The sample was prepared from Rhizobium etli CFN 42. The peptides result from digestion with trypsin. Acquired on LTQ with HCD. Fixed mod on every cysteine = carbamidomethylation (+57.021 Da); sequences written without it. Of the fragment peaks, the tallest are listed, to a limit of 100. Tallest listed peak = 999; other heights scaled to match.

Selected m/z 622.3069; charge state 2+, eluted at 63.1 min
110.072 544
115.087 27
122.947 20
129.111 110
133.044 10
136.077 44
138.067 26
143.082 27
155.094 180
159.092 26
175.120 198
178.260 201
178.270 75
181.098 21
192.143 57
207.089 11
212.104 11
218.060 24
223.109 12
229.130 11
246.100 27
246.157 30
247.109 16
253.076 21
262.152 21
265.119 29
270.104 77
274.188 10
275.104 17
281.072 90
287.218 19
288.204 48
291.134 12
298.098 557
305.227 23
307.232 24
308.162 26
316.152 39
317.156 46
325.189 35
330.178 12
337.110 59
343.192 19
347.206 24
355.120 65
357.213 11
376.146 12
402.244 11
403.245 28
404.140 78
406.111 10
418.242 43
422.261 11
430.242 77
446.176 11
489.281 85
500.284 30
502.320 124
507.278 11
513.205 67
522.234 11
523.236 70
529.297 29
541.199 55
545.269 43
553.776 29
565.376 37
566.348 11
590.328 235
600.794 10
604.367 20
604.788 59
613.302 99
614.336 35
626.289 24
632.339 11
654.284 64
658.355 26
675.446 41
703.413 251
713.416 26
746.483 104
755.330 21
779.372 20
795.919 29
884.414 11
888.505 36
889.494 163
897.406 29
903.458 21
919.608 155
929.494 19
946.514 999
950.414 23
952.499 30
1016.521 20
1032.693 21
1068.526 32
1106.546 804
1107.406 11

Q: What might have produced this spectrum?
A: HCGWLTAATAR
Probability: 0.99

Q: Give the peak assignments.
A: 110.07 imm. H | 115.09 AA-CO internal | 133.04 imm. C(cam) | 143.08 AA internal | 159.09 imm. W | 175.12 y1 | 218.06 CG internal | 229.13 y2-NH3 | 246.16 y2 | 270.10 a2 | 298.10 b2 | 330.18 y3-NH3 | 337.11 b3-H2O | 347.21 y3 | 355.12 b3 | 357.21 LTAA internal | 404.14 CGW internal | 418.24 y4 | 489.28 y5 | 513.21 a4 | 541.20 b4 | 553.78 y10(2+) | 590.33 y6 | 613.30 parent-H2O(2+) | 626.29 a5 | 654.28 b5 | 703.41 y7 | 755.33 b6 | 889.49 y8 | 897.41 b8 | 929.49 y9-NH3 | 946.51 y9 | 1106.55 y10